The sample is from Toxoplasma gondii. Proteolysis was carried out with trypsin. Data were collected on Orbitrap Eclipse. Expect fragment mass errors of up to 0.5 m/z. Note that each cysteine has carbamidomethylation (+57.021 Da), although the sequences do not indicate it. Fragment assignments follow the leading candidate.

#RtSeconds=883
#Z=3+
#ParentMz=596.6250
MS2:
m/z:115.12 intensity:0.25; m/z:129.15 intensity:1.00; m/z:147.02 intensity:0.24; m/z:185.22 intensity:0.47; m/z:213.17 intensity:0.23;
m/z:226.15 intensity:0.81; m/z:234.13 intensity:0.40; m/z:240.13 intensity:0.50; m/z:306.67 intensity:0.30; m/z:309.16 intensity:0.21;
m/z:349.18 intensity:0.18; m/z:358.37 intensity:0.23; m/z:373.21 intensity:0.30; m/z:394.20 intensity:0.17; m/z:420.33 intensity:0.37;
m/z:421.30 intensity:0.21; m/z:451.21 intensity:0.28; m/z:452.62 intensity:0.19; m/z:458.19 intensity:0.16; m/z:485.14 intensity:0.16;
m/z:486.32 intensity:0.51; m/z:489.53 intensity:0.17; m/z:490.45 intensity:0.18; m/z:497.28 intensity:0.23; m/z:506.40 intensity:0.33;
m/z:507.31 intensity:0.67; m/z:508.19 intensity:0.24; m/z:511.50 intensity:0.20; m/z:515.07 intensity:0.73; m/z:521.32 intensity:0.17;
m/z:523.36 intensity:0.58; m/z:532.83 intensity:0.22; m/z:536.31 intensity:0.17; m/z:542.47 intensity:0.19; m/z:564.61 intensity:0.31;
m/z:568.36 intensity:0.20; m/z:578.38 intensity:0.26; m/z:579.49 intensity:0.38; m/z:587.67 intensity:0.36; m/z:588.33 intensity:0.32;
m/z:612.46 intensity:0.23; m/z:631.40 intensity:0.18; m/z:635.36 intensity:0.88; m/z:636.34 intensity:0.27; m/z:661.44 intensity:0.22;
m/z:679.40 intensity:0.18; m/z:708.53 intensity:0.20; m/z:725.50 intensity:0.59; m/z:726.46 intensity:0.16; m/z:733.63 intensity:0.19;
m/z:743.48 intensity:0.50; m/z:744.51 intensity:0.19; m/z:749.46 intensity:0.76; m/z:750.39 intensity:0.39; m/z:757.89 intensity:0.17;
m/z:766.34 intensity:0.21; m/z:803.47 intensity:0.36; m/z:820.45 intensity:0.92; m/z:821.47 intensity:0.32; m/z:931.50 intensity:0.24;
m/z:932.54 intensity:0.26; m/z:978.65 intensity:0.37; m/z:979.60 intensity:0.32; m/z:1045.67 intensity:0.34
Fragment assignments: {"y_1-H2O": 129.15, "y_9": 820.45, "y_7": 635.36, "y_8": 749.46, "y_5": 507.31, "y_11^2": 523.36, "b_6": 743.48, "y_2": 234.13, "y_8+i": 750.39, "y_4": 420.33, "y_11": 1045.67, "y_7+i": 636.34, "y_6": 578.38, "y_5+i": 508.19, "y_10-NH3": 931.50, "b_5-H2O": 612.46, "y_15^2": 766.34, "y_14-H2O^2": 708.53, "b_9-H2O^2": 511.50, "b_10-H2O^2": 568.36, "b_6+i": 744.51, "b_8^2": 485.14}
Suggested sequence: EKPQM[Oxidation]LPQANGASGESK
Assignment confidence: confident
Next best: -
Monoisotopic mass: 1786.8520 Da
Precursor error: +0.7 ppm
Bonds covered: 9 of 16
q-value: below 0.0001
Order not shown by the fragments: E1-K2, P3-L6, P7-Q8, G14-E15, S16-K17